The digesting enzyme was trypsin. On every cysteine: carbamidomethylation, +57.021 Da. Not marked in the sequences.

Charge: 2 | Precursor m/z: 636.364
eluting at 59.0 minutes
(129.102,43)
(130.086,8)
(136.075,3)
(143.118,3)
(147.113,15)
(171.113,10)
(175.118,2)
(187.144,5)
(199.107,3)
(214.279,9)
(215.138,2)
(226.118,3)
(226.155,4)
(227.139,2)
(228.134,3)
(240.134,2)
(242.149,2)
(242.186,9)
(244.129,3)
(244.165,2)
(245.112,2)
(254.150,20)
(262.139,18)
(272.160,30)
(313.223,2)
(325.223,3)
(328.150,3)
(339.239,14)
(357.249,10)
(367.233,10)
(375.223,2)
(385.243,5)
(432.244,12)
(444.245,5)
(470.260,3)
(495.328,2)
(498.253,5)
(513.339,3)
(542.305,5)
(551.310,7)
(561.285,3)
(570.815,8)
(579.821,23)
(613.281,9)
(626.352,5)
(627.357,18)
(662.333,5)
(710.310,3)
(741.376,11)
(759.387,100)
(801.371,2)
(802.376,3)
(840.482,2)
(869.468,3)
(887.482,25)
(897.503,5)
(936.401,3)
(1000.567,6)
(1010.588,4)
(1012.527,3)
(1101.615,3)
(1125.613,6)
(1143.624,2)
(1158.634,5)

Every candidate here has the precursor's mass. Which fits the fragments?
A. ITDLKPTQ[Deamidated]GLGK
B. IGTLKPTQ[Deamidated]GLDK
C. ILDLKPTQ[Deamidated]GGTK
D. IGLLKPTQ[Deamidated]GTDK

(B)
Count the b and y ions that match: 5 for A, 22 for B, 4 for C and 9 for D.

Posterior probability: 99%
Labelled peaks:
m/z 147.113: y1
m/z 262.139: y2
m/z 375.223: y3
m/z 432.244: y4
m/z 561.285: y5
m/z 662.333: y6
m/z 759.387: y7
m/z 887.482: y8
m/z 444.245: y8(2+)
m/z 1000.567: y9
m/z 1101.615: y10
m/z 551.310: y10(2+)
m/z 1158.634: y11
m/z 579.821: y11(2+)
m/z 171.113: b2
m/z 272.160: b3
m/z 385.243: b4
m/z 513.339: b5
m/z 840.482: b8
m/z 897.503: b9
m/z 1010.588: b10
m/z 1125.613: b11
m/z 129.102: y1-H2O
m/z 130.086: y1-NH3
m/z 244.129: y2-H2O
m/z 245.112: y2-NH3
m/z 741.376: y7-H2O
m/z 869.468: y8-H2O
m/z 542.305: y10-H2O(2+)
m/z 570.815: y11-H2O(2+)
m/z 254.150: b3-H2O
m/z 367.233: b4-H2O
m/z 495.328: b5-H2O
m/z 143.118: a2
m/z 244.165: a3
m/z 357.249: a4
m/z 627.357: parent-H2O(2+)
m/z 187.144: internal TL-CO
m/z 199.107: internal PT
m/z 215.138: internal TL
m/z 226.155: internal KP
m/z 242.186: internal LK
m/z 328.150: internal PTQ[Deamidated]
m/z 339.239: internal LKP
m/z 498.253: internal PTQ[Deamidated]GL
m/z 613.281: internal PTQ[Deamidated]GLD